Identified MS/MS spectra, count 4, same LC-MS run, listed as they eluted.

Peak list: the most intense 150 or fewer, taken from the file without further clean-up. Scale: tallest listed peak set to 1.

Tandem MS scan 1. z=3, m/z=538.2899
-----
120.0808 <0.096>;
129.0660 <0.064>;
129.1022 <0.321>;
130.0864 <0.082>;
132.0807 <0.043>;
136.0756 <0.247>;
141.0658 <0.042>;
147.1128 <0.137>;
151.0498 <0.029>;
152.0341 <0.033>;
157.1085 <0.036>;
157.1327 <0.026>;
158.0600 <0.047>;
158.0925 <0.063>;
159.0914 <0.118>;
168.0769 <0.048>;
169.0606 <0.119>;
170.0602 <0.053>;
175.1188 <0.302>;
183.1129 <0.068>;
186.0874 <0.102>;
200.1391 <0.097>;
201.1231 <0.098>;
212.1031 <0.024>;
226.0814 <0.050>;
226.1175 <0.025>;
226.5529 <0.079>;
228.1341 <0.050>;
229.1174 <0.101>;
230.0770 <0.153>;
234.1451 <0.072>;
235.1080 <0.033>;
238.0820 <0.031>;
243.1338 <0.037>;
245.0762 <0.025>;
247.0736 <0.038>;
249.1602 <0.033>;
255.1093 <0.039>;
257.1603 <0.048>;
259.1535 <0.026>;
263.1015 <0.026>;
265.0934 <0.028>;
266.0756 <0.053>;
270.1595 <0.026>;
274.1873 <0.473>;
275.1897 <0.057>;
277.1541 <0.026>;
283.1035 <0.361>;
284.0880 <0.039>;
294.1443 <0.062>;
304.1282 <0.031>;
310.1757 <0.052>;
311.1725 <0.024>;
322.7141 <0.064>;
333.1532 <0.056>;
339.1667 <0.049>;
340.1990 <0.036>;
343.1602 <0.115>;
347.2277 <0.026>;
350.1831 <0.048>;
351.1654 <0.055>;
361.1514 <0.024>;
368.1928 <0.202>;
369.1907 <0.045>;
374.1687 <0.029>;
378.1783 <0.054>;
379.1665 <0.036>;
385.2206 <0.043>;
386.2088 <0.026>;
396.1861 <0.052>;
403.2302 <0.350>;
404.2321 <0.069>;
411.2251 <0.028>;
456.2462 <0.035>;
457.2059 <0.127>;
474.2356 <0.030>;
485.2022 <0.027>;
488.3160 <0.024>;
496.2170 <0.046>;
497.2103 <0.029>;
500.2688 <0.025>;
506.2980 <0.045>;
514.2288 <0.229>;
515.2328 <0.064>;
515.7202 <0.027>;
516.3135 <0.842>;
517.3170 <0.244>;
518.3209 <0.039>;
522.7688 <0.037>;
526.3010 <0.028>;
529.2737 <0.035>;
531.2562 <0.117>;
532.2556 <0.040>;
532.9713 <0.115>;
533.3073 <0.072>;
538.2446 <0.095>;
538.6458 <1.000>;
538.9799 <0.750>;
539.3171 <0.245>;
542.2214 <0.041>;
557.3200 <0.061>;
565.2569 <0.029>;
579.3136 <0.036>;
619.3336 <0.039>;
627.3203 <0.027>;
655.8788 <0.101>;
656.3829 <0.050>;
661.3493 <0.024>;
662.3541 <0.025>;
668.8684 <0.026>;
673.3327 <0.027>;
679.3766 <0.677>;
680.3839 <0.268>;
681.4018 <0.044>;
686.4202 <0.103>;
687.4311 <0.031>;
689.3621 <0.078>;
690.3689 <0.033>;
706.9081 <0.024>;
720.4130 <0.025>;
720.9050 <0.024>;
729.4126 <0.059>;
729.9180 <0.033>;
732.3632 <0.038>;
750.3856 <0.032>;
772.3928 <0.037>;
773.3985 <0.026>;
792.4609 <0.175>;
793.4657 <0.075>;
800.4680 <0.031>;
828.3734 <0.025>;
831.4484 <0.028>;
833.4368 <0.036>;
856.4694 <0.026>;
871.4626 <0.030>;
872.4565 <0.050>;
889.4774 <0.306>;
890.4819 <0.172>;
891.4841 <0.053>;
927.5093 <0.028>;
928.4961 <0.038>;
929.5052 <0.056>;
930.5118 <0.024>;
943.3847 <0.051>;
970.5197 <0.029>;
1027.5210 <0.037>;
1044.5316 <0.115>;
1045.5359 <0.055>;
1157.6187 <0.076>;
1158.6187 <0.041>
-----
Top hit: IDNLLDENPNKLSK
Confidence: strong, 90%
Precursor error: +0.7 ppm
Neutral mass: 1611.848 Da
Annotation:
y1-H2O 129.10
y1-NH3 130.09
y1 147.11
a2 201.12
b2 229.12
y2 234.15
b3 343.16
y3 347.23
b4 456.25
y9^2 522.77
y10^2 579.31
y6 686.42
y13^2 750.39
y7 800.47
y8 929.51
y8+i 930.51
y9 1044.53
y9+i 1045.54
y10 1157.62
y10+i 1158.62

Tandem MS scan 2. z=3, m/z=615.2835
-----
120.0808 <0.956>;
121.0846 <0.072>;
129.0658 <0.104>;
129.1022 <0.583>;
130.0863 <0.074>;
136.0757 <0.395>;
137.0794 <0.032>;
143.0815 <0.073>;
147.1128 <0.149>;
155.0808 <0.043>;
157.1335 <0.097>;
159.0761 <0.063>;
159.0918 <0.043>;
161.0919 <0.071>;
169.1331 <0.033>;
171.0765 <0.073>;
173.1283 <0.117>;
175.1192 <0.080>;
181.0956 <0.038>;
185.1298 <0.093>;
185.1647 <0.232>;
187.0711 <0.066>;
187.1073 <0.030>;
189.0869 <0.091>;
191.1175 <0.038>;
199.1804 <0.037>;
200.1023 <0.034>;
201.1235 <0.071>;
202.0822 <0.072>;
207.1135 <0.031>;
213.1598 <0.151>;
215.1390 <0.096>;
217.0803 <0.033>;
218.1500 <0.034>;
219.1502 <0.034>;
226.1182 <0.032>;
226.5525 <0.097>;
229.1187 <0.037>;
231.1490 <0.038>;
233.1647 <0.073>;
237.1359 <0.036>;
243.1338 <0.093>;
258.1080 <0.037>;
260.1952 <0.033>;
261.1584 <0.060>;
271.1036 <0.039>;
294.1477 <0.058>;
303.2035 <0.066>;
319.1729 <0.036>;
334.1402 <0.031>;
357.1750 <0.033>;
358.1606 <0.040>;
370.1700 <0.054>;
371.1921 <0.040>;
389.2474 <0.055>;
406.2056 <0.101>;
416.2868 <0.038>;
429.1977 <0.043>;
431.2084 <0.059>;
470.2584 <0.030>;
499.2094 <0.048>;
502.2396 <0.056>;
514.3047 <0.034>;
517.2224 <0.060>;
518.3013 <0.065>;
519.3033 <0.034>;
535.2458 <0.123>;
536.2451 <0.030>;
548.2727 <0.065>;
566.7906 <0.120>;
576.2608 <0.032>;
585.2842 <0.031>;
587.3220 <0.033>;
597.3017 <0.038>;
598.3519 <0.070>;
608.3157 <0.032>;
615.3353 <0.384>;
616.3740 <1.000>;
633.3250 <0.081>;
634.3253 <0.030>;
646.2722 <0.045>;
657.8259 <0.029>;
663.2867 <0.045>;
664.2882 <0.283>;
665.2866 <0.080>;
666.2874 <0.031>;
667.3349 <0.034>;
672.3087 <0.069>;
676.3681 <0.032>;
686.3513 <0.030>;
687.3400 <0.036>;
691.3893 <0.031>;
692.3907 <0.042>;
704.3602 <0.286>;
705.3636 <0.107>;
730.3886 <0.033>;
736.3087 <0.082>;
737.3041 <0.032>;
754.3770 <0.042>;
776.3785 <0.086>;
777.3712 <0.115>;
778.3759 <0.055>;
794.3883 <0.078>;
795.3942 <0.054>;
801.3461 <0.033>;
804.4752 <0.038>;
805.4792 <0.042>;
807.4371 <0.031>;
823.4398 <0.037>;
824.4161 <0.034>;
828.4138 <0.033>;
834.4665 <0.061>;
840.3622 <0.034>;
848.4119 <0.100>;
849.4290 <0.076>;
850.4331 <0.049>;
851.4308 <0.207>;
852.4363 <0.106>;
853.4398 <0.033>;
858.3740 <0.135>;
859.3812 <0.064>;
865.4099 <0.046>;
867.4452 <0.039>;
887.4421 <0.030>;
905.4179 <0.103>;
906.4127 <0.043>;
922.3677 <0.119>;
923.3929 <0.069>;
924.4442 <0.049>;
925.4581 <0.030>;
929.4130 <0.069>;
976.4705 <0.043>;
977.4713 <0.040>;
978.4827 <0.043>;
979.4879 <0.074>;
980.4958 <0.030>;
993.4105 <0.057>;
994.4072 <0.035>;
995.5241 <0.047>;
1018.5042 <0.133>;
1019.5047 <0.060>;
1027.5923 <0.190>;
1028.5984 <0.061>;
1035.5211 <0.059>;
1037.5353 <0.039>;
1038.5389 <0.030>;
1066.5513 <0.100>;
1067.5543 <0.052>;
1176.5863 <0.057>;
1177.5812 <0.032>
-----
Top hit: KFLEDAFAGESM(ox)AHM(ox)K
Confidence: very strong, 99%
Precursor error: +0.3 ppm
Neutral mass: 1842.829 Da
Annotation:
imm(F) 120.08
imm(F)+i 121.08
y1-H2O 129.10
y1-NH3 130.09
y1 147.11
internal-AGE 258.11
y2 294.15
internal-DAF 334.14
internal-LED 358.16
internal-LEDA 429.20
y3 431.21
y4 502.24
b4 518.30
b4+i 519.30
y5-CH4SO 585.28
b5 633.33
b5+i 634.33
b12-NH3^2 663.29
y6-CH4SO 672.31
a6 676.37
b6-H2O 686.35
b6-NH3 687.34
b6 704.36
b6+i 705.36
y6 736.31
a7 823.44
b15-H2O^2 840.36
b7 851.43
b7+i 852.44
b7+2i 853.44
y15^2 858.37
y8 922.37
y9-CH4SO 929.41
b9 979.49
b9+i 980.50
y9 993.41
y9+i 994.41

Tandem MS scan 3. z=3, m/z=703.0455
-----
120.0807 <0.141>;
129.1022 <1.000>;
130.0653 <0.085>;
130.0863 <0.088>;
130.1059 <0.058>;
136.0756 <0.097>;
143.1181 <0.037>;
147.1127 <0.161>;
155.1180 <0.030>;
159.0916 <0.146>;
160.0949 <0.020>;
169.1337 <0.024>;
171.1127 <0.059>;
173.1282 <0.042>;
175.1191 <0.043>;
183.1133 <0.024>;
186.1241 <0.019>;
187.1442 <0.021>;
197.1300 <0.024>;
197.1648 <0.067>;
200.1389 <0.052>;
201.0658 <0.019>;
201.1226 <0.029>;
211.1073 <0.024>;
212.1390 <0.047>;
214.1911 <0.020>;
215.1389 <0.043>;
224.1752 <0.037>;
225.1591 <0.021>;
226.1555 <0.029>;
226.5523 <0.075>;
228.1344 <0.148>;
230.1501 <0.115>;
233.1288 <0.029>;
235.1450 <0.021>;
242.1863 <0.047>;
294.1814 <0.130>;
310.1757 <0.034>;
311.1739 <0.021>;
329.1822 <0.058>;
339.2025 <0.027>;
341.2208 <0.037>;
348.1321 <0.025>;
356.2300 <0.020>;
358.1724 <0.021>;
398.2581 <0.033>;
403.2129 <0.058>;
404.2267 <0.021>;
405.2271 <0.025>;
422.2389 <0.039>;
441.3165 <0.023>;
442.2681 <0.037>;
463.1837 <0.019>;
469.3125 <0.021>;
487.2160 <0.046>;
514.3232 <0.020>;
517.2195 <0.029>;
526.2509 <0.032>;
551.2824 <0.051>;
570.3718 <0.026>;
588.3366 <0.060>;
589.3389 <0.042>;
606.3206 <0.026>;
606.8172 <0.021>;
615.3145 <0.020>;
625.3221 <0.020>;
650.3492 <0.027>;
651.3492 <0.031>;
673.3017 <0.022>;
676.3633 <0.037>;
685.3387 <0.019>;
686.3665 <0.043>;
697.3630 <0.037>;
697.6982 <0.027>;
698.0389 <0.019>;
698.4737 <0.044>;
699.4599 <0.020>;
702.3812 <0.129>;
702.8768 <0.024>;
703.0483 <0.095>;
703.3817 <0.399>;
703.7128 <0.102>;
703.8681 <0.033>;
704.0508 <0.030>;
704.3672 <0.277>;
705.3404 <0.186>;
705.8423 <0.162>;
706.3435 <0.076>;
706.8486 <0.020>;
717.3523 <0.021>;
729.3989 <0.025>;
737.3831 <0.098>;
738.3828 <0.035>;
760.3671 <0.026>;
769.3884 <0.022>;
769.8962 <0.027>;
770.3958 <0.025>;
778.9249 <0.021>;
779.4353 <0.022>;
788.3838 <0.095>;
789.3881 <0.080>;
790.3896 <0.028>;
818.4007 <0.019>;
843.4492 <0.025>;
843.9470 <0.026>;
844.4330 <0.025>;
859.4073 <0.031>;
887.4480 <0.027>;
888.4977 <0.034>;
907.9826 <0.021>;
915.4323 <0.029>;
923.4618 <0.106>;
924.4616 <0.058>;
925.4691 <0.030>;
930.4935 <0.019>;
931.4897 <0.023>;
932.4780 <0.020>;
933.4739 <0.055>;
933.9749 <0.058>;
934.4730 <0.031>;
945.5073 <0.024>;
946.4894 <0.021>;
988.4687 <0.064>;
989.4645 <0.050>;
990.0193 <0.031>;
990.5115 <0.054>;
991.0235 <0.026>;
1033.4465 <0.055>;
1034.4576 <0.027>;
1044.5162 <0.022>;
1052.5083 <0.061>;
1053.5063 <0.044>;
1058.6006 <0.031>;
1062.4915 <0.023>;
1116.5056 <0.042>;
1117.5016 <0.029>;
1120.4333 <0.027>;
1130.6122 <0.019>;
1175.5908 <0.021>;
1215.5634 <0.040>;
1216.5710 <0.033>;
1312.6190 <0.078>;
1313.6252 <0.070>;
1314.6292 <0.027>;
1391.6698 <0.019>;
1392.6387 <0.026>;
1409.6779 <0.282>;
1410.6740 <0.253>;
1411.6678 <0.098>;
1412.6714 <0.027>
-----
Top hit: KLNLTKPPYEWSVEQFK
Confidence: very strong, 99%
Precursor error: -0.1 ppm
Neutral mass: 2106.115 Da
Annotation:
imm(F) 120.08
y1-H2O 129.10
y1-NH3 130.09
y1-H2O+i 130.11
imm(Y) 136.08
y1 147.11
imm(W) 159.09
imm(W)+i 160.09
a2 214.19
b2-H2O 224.18
b2-NH3 225.16
b4-H2O^2 226.16
b2 242.19
y2 294.18
internal-NLT-H2O 311.17
internal-NLT 329.18
b3-NH3 339.20
b6-NH3^2 341.22
b3 356.23
b7^2 398.26
y3-H2O 404.23
y3 422.24
a4 441.32
internal-LNLT 442.27
b4 469.31
internal-PPYE 487.22
y4 551.28
y5 650.35
internal-PPYEW 673.30
parent-NH3^3 697.36
parent-NH3^3+i 697.70
parent-NH3^3+2i 698.04
parent^3 703.05
y11^2 705.34
y11^2+i 705.84
y11^2+2i 706.34
y11^2+3i 706.85
b12^2 729.40
y6 737.38
y6+i 738.38
y12^2 769.39
y12^2+i 769.90
y12^2+2i 770.40
b13^2 778.92
b14^2 843.45
b14^2+i 843.95
y7 923.46
y7+i 924.46
y7+2i 925.47
y15^2 933.47
y15^2+i 933.97
y15^2+2i 934.47
y16^2 990.02
y8 1052.51
y8+i 1053.51
y9 1215.56
y9+i 1216.57
y10 1312.62
y10+i 1313.63
y10+2i 1314.63
y11-H2O 1391.67
y11-NH3 1392.64
y11 1409.68
y11+i 1410.67
y11+2i 1411.67
y11+3i 1412.67

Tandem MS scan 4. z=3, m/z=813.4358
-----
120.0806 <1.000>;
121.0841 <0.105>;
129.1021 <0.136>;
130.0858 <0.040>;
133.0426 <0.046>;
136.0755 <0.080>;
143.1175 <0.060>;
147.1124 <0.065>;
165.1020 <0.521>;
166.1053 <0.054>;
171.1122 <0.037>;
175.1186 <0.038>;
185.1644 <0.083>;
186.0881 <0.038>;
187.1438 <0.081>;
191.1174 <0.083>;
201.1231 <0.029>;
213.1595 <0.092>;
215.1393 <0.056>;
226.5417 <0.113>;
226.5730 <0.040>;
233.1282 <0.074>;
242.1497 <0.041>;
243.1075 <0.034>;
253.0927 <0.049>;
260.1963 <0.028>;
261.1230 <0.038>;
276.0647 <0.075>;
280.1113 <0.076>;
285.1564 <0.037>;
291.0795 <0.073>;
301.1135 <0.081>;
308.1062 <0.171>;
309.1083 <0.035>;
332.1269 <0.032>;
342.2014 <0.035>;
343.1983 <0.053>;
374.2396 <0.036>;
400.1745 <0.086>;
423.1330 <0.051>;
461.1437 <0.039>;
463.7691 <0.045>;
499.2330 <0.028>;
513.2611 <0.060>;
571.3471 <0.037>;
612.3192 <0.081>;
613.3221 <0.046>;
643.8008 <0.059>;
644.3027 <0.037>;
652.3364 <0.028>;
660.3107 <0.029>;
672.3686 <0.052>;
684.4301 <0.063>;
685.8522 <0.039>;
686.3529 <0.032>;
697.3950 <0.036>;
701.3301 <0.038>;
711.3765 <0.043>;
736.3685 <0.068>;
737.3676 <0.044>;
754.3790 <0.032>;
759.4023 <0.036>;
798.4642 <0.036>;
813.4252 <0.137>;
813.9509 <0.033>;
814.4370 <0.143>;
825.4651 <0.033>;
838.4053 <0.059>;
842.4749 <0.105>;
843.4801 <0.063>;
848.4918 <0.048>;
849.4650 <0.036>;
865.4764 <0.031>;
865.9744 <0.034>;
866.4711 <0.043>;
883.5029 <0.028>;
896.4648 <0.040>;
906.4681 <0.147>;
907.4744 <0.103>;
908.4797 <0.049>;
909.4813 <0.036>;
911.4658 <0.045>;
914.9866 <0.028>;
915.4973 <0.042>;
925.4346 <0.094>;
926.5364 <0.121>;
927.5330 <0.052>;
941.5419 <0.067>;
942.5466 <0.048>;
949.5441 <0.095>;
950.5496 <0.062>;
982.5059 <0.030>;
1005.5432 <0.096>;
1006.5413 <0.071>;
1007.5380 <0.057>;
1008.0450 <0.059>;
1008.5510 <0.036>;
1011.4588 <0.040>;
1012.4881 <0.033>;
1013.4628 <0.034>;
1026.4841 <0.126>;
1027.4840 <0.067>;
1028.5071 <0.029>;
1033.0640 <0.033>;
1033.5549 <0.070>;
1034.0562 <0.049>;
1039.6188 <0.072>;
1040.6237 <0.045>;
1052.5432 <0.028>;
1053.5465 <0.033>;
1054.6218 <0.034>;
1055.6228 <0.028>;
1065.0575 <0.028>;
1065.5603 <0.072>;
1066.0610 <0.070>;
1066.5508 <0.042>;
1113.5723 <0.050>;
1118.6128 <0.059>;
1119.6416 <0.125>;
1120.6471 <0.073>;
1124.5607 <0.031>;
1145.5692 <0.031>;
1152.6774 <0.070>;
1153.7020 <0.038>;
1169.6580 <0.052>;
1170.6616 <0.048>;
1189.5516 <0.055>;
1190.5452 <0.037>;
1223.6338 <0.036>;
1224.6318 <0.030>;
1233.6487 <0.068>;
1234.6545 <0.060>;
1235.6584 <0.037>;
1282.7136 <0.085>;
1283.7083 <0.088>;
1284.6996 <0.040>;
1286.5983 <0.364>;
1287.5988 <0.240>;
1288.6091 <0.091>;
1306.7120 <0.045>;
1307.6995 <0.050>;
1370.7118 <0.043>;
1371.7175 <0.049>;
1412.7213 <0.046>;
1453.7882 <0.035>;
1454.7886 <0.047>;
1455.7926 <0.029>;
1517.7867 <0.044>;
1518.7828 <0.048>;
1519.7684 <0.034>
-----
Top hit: KISELINQLLPYTSGENYSIR
Confidence: very strong, 99%
Precursor error: +0.1 ppm
Neutral mass: 2437.286 Da
Annotation:
imm(Y) 136.08
y1 175.12
b8^2 463.77
b5 571.35
y11^2 643.80
y11^2+i 644.30
y5 652.34
b6 684.43
b7 798.46
y7 838.41
y8 925.43
b8 926.54
b8+i 927.53
y17-NH3^2 982.51
y9 1026.48
y9+i 1027.48
b9 1039.62
b9+i 1040.62
b10 1152.68
y10 1189.55
y10+i 1190.55
y11 1286.60
y11+i 1287.60
y11+2i 1288.61

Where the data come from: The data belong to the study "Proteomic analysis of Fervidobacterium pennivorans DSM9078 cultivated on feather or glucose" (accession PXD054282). The biological source of the sample is Fervidobacterium pennivorans DSM 9078. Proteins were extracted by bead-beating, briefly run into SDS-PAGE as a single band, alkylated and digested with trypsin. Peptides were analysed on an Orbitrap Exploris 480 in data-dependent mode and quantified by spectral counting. Conditions of this sample: strain: DSM 9078; genome: CP003260. Proteins were digested with trypsin. Analysis was carried out on Orbitrap Exploris 480.